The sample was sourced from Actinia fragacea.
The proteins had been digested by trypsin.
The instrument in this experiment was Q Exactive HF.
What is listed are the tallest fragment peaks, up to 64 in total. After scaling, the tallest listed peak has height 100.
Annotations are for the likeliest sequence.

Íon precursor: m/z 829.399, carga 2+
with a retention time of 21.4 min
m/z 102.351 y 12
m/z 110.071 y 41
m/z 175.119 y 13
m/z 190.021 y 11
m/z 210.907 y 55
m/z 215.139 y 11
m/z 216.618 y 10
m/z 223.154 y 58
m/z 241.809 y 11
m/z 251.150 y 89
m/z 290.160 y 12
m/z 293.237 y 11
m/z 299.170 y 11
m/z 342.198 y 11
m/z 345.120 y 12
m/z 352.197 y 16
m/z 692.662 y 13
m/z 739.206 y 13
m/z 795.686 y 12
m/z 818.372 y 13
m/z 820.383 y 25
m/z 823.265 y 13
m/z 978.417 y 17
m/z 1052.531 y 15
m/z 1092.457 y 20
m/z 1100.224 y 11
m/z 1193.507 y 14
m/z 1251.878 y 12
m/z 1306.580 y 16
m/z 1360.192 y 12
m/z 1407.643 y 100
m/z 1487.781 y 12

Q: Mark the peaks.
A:
y1 +R	175.119
y7	978.417
y8 +N	1092.457
y9 +T	1193.507
y10 +L	1306.580
y11 +T	1407.643
b2 +HL	251.150
b3 +T	352.197
a2	223.154
parent-H2O^2	820.383
internal-LT	215.139
imm. H	110.071

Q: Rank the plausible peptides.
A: HLTLTNC[Carbamidomethyl]QC[Carbamidomethyl]QQVR, 99%

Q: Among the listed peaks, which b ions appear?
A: b2 and b3.

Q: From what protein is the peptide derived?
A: Uncharacterized protein LOC116299189 (LOC116299189, A0A6P8ICU6, Actinia tenebrosa), residues 249 to 261.

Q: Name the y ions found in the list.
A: y1, y7, y8, y9, y10 and y11.

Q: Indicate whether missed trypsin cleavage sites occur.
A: None.